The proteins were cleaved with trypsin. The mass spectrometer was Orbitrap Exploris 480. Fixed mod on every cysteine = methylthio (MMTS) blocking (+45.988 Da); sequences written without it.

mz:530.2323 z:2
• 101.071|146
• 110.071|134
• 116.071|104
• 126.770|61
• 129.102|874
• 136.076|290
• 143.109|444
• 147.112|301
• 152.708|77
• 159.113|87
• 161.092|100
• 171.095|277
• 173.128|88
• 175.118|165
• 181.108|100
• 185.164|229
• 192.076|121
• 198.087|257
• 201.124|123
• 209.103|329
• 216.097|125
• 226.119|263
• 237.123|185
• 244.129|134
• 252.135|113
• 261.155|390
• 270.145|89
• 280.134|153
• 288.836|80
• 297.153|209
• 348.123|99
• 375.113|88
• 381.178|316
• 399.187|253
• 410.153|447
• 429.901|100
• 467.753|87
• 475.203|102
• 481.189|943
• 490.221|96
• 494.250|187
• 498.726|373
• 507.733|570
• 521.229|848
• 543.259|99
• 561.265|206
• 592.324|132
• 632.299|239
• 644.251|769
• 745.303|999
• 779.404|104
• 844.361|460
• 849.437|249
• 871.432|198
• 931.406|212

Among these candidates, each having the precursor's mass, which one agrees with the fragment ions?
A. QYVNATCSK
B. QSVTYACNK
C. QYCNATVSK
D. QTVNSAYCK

QSVTYACNK, listed as B.

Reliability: 0.99
Fragment matches: 101.071 -> a1; 129.102 -> y1-H2O; 136.076 -> imm(Y); 147.112 -> y1; 173.128 -> internal VT-CO; 198.087 -> b2-H2O; 201.124 -> internal VT; 216.097 -> b2; 244.129 -> y2-NH3; 261.155 -> y2; 297.153 -> b3-H2O; 399.187 -> b4-NH3; 410.153 -> y3; 481.189 -> y4; 521.229 -> p-H2O 2+; 561.265 -> b5-H2O; 632.299 -> b6-H2O; 644.251 -> y5; 745.303 -> y6; 844.361 -> y7; 931.406 -> y8